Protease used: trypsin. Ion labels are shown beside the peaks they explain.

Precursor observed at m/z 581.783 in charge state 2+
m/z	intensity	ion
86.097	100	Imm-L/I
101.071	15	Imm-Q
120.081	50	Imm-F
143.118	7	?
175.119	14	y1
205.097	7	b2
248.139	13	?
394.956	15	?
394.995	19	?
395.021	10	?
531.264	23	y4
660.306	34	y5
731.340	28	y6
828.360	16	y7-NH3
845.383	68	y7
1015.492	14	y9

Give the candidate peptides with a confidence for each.
FGINAENNQR - 0.99

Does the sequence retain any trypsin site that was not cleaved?
Zero.

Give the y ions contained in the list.
y1, y4, y5, y6, y7 and y9.